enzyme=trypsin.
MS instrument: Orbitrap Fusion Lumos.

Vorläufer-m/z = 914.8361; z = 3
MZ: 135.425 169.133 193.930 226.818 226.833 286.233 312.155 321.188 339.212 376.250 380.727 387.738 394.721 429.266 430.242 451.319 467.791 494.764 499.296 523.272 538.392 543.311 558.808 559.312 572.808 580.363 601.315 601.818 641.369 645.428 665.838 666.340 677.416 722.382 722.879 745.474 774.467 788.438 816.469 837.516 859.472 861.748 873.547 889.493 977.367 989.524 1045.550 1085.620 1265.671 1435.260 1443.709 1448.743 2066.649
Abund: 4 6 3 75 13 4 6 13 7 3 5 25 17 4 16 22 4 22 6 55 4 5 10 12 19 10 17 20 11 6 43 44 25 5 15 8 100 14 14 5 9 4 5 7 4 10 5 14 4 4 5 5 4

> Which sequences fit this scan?
#1 [+304.2071]-GHAAFAEGVGEILTPVDPPEK[+304.2071], probability 99%

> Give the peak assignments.
y4+ = 774.467; b8++ = 523.272; b11++ isotope = 666.340; b11++ = 665.838; y4++ = 387.738; y3+ = 677.416; y1+ = 451.319; b7++ = 494.764; b10++ isotope = 601.818; b9++ = 572.808; b10++ = 601.315; b5++ = 394.721; b6++ = 430.242; b5+ = 788.438; y7+ = 1085.620; b4++ = 321.188; b4+ = 641.369; y2+ = 580.363; b6+ = 859.472; y3++ = 339.212; y5+ = 889.493; PVD internal = 312.155; b2+ = 499.296; y7++ = 543.311; b12++ = 722.382; b8+ = 1045.550